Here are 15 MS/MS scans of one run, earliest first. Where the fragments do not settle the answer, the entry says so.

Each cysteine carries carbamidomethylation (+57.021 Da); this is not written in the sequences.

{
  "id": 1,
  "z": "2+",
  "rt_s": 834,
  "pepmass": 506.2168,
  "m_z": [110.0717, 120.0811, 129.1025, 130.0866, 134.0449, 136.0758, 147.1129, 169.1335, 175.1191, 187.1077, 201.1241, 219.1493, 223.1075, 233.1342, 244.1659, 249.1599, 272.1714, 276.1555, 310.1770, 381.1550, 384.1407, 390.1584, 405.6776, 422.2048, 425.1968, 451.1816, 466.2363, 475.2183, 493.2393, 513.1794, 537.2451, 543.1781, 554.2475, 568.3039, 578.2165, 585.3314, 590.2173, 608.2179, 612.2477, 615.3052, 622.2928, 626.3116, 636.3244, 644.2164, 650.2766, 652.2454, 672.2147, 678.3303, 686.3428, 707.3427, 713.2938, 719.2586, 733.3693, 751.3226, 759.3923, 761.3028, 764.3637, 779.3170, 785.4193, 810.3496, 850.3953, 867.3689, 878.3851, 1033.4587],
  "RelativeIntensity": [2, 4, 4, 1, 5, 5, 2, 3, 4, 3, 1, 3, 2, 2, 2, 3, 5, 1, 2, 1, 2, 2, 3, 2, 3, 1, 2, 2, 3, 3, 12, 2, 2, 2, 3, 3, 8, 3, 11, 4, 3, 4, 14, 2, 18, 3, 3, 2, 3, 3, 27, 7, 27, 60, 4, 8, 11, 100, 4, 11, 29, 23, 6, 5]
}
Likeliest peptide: GSGPTVEEVD plus a sodium ion in place of a proton (+21.982 Da), site not determined
Conf.: very likely, 90%
Matched peaks: b8 (779.3170), a8 (751.3226), a9 (850.3953), y6 (713.2938), y8 (867.3689), y7 (810.3496), y5 (612.2477), b8-H2O (761.3028), b9 (878.3851), y1 (134.0449), y4 (513.1794), y3 (384.1407)

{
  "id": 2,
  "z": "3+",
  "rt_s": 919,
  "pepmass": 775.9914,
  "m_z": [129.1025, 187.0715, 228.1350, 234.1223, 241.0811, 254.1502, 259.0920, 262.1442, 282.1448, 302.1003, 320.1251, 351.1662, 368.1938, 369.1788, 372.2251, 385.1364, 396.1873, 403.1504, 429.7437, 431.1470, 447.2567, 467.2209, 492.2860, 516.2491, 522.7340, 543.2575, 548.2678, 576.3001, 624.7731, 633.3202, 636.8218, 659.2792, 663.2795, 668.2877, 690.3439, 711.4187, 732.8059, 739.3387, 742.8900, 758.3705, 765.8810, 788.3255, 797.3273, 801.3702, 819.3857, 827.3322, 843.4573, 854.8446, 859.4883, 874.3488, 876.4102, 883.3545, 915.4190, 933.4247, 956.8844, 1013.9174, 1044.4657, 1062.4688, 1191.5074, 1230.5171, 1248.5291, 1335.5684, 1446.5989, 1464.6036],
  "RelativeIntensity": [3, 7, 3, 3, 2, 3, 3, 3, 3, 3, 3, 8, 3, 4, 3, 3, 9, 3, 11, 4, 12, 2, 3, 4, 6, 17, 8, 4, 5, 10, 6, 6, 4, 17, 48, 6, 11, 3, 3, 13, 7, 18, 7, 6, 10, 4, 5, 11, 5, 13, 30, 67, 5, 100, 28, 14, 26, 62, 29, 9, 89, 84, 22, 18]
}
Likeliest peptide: unidentified

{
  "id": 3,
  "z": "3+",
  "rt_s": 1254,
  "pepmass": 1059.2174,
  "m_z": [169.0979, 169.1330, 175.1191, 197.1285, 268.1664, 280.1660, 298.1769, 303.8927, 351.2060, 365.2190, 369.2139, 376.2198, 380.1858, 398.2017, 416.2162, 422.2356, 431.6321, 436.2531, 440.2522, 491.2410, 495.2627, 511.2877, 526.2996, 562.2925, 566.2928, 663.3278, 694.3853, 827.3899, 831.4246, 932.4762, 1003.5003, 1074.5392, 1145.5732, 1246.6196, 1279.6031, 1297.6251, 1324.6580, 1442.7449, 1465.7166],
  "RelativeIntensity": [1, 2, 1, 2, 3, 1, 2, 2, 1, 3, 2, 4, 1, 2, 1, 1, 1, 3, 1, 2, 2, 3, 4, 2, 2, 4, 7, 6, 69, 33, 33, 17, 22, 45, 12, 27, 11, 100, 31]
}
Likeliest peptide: AAQSN[Deamidated]GEIKPAASAPAPVAPVTAAATPATADASAK picked at isotope +1
Conf.: very likely, 85%
Formula: C136H224N38O49
Matched peaks: y16 (1442.7449), y9 (831.4246), y14 (1246.6196), y11 (1003.5003), y10 (932.4762), b16 (1465.7166), b14 (1297.6251), y13 (1145.5732), y12 (1074.5392), b14-H2O (1279.6031), y7 (663.3278), y4 (376.2198), internal PAPVA (436.2531), internal PVTAAA (511.2877), internal APV (268.1664), internal PAPV (365.2190), internal PV (197.1285), y6 (562.2925), internal PV-CO (169.1330), internal PAASA (398.2017), y5 (491.2410), internal PVT (298.1769), internal APVT (369.2139), y9++ (416.2162), internal PVTAA (440.2522), internal PVT-H2O (280.1660), internal PA (169.0979)

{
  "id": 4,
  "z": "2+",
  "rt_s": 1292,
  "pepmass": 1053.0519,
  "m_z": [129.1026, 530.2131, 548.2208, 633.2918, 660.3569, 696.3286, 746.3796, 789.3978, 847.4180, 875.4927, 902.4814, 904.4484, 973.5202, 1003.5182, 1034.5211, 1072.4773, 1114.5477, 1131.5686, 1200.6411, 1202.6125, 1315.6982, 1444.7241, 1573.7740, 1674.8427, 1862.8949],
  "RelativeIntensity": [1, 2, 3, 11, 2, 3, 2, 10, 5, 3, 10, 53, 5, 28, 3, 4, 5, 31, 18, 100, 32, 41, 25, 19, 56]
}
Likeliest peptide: KISTTEEIAQVGTISANGER picked at isotope +1
Conf.: near certain, 99%
Formula: C87H150N26O34
Matched peaks: y12 (1202.6125), y18 (1862.8949), y9 (904.4484), y14 (1444.7241), y13 (1315.6982), y11 (1131.5686), y10 (1003.5182), y15 (1573.7740), y16 (1674.8427), b11 (1200.6411), y6 (633.2918), b7 (789.3978), b8 (902.4814), b9 (973.5202), y11-NH3 (1114.5477), y8 (847.4180), b6 (660.3569), y7 (746.3796)

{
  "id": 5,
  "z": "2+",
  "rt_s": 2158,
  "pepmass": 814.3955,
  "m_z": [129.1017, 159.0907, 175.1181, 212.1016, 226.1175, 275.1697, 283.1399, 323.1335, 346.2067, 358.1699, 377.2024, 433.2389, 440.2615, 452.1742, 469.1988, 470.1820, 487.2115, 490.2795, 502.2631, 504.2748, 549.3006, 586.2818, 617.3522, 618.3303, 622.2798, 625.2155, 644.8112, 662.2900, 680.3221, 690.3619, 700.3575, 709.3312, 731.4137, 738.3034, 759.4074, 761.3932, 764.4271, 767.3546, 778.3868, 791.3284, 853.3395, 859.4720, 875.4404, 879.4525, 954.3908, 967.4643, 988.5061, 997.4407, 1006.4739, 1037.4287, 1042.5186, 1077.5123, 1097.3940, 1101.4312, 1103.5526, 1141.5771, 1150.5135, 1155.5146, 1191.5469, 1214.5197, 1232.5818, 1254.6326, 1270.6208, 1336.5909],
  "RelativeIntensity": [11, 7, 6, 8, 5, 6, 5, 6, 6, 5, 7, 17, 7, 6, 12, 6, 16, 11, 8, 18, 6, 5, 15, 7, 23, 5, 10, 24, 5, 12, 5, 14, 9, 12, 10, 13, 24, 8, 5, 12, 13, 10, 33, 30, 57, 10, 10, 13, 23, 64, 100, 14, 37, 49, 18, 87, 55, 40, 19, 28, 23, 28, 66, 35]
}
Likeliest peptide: NN[Deamidated]KEVYDFLASAGAK
Conf.: long shot, 35%
Also possible: N[Deamidated]NKEVYDFLASAGAK - long shot, 25%
Localization is not certain.
Matched peaks (best match): y10 (1042.5186), y11 (1141.5771), y12 (1270.6208), b12-NH3 (1336.5909), y9 (879.4525), y8 (764.4271), y6 (504.2748), y5 (433.2389), b4 (487.2115), y7 (617.3522), b4-H2O (469.1988), y1-H2O (129.1017), y4 (346.2067), b4-NH3 (470.1820), y3 (275.1697), b5 (586.2818), b3 (358.1699)

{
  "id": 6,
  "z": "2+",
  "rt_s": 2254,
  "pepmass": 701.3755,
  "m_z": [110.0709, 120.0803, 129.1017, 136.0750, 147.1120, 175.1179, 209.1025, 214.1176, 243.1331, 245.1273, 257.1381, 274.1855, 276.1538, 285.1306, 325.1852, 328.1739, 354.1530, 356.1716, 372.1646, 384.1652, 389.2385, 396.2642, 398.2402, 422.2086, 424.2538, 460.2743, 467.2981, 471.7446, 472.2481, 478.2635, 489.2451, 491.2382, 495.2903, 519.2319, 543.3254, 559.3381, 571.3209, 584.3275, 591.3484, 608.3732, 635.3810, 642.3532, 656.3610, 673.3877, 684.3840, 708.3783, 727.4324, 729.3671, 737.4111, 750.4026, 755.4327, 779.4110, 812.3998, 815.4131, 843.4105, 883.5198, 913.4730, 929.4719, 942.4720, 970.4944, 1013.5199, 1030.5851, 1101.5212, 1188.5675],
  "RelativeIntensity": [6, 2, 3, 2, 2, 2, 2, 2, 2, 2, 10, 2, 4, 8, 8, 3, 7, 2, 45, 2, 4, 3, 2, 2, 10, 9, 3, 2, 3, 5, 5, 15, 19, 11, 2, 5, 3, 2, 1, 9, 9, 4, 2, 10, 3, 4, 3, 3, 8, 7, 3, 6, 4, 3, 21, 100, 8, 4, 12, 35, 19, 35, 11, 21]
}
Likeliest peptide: YAHFPINVAIEK
Conf.: near certain, 99%
Formula: C67H100N16O17 | Precursor error: -6.3 ppm
Matched peaks: y8 (883.5198), b3 (372.1646), y9 (1030.5851), b7 (843.4105), b9 (1013.5199), internal PINVA (495.2903), a4 (491.2382), b8 (942.4720), b4 (519.2319), internal PINV (424.2538), y6 (673.3877), internal HF-CO (257.1381), internal PINVAI (608.3732), y4 (460.2743), internal PIN (325.1852), internal HF (285.1306), b3-H2O (354.1530), imm. H (110.0709), y5 (559.3381), y2 (276.1538), y3 (389.2385), b6 (729.3671), a7 (815.4131), y1-H2O (129.1017), y6-NH3 (656.3610), imm. Y (136.0750), y1 (147.1120), internal INVA (398.2402), internal AH (209.1025), b8++ (471.7446), internal NV (214.1176), internal IE (243.1331), y10++ (584.3275), b7++ (422.2086), imm. F (120.0803), internal AHF (356.1716), internal FP (245.1273)

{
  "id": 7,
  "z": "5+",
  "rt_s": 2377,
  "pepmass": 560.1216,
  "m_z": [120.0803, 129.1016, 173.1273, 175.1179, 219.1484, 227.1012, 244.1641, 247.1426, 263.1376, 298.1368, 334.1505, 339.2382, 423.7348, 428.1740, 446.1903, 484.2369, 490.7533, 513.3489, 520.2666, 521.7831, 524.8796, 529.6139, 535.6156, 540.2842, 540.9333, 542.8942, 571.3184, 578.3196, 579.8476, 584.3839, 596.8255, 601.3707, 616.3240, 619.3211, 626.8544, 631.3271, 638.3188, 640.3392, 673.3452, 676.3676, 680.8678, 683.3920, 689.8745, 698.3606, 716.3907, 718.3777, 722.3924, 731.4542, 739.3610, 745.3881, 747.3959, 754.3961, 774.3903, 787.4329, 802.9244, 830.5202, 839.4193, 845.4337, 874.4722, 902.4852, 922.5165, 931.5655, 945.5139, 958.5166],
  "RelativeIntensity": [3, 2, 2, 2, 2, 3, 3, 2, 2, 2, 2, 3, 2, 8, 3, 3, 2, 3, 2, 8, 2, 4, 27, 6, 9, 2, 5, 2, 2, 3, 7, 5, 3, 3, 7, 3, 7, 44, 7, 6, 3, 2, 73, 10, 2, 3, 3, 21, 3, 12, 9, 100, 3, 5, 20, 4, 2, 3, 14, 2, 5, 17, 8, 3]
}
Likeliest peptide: VPPTLK[Methyl]PEHAAPLLCAGVTVFAPLKR
Conf.: long shot, 15%
Also possible: VPPTLKPE[Methyl]HAAPLLCAGVTVFAPLKR - long shot, 15%
Localization is not certain.
Matched peaks (best match): y6 (731.4542), y8 (931.5655), b12++ (626.8544), y7 (830.5202), y5 (584.3839), y4 (513.3489), imm. F (120.0803), y1 (175.1179), b13++ (683.3920), b11++ (578.3196), y20+++ (716.3907), y11++ (579.8476)

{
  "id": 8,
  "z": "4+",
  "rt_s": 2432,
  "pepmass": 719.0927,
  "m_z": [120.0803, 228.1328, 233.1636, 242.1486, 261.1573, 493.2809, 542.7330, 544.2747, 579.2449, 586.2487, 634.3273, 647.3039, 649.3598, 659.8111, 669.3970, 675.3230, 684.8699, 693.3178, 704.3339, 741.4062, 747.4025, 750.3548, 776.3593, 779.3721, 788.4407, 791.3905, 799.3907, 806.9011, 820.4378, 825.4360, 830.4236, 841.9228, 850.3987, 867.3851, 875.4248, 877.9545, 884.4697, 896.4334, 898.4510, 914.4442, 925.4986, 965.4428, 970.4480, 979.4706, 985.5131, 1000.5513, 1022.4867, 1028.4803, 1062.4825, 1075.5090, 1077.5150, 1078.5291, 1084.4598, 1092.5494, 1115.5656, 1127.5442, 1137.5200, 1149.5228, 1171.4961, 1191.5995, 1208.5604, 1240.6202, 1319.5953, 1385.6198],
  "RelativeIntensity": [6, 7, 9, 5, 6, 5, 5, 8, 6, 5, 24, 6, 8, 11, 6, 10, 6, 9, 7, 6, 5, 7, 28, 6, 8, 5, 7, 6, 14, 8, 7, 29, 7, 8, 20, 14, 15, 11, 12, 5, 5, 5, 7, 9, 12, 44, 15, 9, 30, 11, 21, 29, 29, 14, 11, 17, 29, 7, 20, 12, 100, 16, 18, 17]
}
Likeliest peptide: LFDLAGHTGYVNTVTISPDASLCASGGK + a sodium ion in place of a proton (+21.982 Da) (site open)
Conf.: toss-up, 40%
Matched peaks: y11 (1084.4598), y12 (1171.4961), y14 (1385.6198), b10 (1075.5090), y14++ (693.3178), a2 (233.1636), y9 (850.3987), b2 (261.1573), y6 (579.2449), imm. F (120.0803), y11++ (542.7330), y12++ (586.2487)

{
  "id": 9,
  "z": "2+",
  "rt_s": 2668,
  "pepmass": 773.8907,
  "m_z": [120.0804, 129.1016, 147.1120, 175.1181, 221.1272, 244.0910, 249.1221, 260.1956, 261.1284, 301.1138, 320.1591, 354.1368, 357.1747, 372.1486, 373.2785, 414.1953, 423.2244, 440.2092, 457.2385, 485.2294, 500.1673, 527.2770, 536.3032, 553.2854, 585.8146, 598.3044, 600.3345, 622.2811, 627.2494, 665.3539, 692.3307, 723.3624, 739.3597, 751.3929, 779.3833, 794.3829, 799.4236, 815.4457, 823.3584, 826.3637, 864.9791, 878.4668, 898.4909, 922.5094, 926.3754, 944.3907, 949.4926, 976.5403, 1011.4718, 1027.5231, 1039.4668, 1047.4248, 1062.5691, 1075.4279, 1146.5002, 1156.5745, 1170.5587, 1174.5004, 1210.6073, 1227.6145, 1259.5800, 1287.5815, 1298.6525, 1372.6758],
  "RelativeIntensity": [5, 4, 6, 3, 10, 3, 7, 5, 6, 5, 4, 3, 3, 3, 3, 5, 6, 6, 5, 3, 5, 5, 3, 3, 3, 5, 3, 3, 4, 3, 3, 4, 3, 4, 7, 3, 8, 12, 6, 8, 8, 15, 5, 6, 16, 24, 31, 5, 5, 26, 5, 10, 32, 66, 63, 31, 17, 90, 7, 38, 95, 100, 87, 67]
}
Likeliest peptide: no reliable match

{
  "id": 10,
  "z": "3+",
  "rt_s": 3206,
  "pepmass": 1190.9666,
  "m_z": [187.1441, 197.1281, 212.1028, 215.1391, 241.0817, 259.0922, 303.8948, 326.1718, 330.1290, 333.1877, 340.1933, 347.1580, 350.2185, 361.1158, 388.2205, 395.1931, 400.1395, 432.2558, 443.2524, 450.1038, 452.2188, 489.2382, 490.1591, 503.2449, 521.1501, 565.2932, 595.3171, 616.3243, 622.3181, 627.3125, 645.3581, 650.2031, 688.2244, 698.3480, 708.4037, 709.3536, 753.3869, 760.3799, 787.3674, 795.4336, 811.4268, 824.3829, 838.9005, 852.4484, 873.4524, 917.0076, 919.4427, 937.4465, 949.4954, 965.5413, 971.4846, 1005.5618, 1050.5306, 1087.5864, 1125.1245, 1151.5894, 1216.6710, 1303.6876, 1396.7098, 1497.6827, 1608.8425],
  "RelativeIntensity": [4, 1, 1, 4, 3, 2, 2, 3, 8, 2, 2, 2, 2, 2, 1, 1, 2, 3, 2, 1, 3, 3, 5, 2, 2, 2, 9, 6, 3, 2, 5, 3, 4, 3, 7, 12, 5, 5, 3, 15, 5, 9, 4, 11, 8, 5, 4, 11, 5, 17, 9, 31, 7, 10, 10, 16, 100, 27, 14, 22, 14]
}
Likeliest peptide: TLLDSNPELYIHVIPNKAEGTLTLIDSGIGM[Oxidation]TK picked at isotope +1
Conf.: very likely, 90%
Formula: C158H261N39O52S
Matched peaks: b17-H2O++ (965.5413), y11 (1151.5894), b14 (1608.8425), b12 (1396.7098), y7 (709.3536), y21++ (1087.5864), y8 (824.3829), y10 (1050.5306), y7-CH4SO (645.3581), y8-CH4SO (760.3799), internal PELYIH (753.3869), b2 (215.1391), y9-H2O (919.4427), a2 (187.1441), y4 (452.2188), y6 (622.3181), y5 (565.2932), b4 (443.2524), internal PELY (503.2449), internal IHV (350.2185), y4-CH4SO (388.2205), y3 (395.1931), b2-H2O (197.1281)

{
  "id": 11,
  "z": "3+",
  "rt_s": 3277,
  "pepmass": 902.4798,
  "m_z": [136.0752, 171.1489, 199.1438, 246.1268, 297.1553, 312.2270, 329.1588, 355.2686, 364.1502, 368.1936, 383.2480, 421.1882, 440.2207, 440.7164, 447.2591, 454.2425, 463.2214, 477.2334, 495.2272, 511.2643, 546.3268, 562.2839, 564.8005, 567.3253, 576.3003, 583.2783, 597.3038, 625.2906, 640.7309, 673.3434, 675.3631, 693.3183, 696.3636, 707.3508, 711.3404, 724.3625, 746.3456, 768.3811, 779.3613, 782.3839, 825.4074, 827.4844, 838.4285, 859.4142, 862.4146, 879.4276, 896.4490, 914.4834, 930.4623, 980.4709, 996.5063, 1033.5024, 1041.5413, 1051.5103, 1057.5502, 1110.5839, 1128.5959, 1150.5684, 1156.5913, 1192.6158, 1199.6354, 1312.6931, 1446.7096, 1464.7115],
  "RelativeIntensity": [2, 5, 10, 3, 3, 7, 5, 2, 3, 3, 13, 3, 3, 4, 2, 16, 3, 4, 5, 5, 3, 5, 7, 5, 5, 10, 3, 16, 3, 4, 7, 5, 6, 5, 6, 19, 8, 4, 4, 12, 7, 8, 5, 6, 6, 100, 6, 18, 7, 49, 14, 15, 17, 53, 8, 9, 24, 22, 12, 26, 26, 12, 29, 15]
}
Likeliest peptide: VVIAYEPVWAIGTGVVATPAQAQEVH
Conf.: very likely, 90%
Formula: C125H193N31O36 | Precursor error: -1.8 ppm
Matched peaks: y8 (879.4276), y10 (1051.5103), y9 (980.4709), y15-H2O (1446.7096), b10 (1128.5959), y11 (1150.5684), y15-NH3++ (724.3625), internal PAQAQE (625.2906), internal PVWA (454.2425), y10-H2O (1033.5024), y7 (782.3839), y5 (583.2783), b2 (199.1438), b10-H2O (1110.5839), b3 (312.2270), b6 (675.3631), y6 (711.3404), y8-NH3 (862.4146), internal PVWAI (567.3253), y4-NH3 (495.2272), y6-H2O (693.3183), a2 (171.1489), internal IAYE (477.2334), internal PAQ (297.1553), internal AYE (364.1502), b5 (546.3268), internal PAQA (368.1936), y8++ (440.2207), internal VIAY (447.2591), imm. Y (136.0752)

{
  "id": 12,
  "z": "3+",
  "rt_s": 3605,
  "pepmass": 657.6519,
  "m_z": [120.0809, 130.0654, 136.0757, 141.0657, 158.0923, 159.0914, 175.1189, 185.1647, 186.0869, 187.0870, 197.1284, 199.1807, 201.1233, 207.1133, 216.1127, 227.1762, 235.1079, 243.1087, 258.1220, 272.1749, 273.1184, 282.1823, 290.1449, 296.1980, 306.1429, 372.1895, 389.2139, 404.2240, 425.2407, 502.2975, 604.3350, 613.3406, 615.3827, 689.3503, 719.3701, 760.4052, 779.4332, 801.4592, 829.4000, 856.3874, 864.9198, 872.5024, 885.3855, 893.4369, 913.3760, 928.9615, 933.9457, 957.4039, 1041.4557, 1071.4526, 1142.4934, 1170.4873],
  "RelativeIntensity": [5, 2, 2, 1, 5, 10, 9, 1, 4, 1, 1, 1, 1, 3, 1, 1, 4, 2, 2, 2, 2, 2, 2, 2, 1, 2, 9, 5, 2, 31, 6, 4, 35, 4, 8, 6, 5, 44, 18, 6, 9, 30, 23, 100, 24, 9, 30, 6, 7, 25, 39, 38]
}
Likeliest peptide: not identified

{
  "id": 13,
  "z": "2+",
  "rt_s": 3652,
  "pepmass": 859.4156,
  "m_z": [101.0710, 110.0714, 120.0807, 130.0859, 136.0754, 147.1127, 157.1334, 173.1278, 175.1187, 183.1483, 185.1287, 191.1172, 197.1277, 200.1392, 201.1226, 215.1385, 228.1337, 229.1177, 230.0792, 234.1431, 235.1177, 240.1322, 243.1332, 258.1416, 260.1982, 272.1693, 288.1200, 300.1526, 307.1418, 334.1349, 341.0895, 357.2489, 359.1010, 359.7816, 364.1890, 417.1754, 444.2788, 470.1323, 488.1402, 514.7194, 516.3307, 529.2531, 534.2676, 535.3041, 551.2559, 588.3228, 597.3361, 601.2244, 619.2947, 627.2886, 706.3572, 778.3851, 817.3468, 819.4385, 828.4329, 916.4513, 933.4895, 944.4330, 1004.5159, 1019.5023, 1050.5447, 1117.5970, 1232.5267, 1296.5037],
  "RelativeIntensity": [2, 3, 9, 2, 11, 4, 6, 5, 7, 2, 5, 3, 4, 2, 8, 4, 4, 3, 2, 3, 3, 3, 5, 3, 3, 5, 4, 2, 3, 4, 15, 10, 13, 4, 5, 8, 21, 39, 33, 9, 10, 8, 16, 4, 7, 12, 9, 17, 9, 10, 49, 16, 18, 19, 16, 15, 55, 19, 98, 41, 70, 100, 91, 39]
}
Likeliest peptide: CN[Ammonia-loss]TELLANLGNFVNR
Conf.: likely, 75%
Matched peaks: y10 (1117.5970), y9 (1004.5159), y8 (933.4895), y6 (706.3572), b4-H2O (470.1323), b4 (488.1402), y7 (819.4385), b5 (601.2244), y8-NH3 (916.4513), b3-H2O (341.0895), b3 (359.1010), imm. F (120.0807), y1 (175.1187), internal LA-CO (157.1334), internal EL (243.1332), internal LA (185.1287), y4 (535.3041), internal NL (228.1337), internal EL-CO (215.1385), internal NL-CO (200.1392)

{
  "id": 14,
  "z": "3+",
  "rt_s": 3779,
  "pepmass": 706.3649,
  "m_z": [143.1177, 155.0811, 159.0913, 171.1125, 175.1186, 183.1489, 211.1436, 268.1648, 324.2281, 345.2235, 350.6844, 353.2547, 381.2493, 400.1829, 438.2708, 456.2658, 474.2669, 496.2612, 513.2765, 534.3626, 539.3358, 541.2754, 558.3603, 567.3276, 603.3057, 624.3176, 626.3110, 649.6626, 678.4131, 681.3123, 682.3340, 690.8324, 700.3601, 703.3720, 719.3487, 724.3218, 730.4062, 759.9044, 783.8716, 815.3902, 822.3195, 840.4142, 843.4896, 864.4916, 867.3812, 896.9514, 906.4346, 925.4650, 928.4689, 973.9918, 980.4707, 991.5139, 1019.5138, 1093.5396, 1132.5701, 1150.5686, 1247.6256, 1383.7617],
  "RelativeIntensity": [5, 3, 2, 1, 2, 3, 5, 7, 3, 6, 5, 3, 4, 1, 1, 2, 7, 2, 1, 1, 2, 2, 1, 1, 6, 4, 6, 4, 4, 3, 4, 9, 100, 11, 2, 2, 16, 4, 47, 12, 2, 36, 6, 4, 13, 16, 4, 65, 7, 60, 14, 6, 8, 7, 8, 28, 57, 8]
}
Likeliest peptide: unidentified

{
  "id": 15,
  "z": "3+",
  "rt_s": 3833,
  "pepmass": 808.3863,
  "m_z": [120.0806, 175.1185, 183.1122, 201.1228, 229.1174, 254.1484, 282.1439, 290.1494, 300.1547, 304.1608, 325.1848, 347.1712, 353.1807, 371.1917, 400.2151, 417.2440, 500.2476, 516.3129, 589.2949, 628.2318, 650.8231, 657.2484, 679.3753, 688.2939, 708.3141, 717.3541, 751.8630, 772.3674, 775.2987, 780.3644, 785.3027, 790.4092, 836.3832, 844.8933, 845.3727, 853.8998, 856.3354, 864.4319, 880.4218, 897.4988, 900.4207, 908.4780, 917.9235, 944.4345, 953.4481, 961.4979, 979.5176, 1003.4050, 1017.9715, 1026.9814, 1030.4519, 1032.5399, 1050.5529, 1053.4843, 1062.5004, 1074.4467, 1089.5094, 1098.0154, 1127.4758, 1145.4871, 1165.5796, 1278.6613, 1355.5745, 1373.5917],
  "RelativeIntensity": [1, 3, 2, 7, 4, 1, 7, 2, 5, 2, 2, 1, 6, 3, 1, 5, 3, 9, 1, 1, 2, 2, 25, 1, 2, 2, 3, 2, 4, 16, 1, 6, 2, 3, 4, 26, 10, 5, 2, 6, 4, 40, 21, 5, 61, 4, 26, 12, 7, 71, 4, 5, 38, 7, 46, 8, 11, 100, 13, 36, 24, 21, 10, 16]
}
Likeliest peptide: EVAAFAQFGSDLDAATQYVLER with a sodium ion in place of a proton (+21.982 Da) (unlocalised)
Conf.: very likely, 90%
Matched peaks: y20++ (1098.0154), y18++ (1026.9814), y17++ (953.4481), y19++ (1062.5004), y7 (908.4780), y9 (1050.5529), b11 (1145.4871), y15++ (853.8998), y8 (979.5176), y5 (679.3753), y10 (1165.5796), y16++ (917.9235), y11 (1278.6613), b13 (1373.5917), y14++ (780.3644), b11-H2O (1127.4758), y20-NH3++ (1089.5094), b13-H2O (1355.5745), y4 (516.3129), y18-H2O++ (1017.9715), a2 (201.1228), b3-H2O (282.1439), y6-NH3 (790.4092), b4-H2O (353.1807), y3 (417.2440), y9-H2O (1032.5399), y17-H2O++ (944.4345), b3 (300.1547), b2 (229.1174), y8-H2O (961.4979), y1 (175.1185), b5-H2O (500.2476), y15-H2O++ (844.8933), y13++ (751.8630), b4 (371.1917), y2 (304.1608), b7 (717.3541), internal AAF (290.1494), imm. F (120.0806), b6 (589.2949), y3-NH3 (400.2151), internal FAQ (347.1712)

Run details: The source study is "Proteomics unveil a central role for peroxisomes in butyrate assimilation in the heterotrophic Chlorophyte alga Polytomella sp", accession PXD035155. Organism of origin: Polytomella sp. SAG 198.80. Sample details: strain: SAG 198.80; material: cells; medium: HAP medium with acetate (1 gC/L); time: exponential growth phase. Peptides were produced with trypsin as the protease. The measurements were made on Q Exactive HF.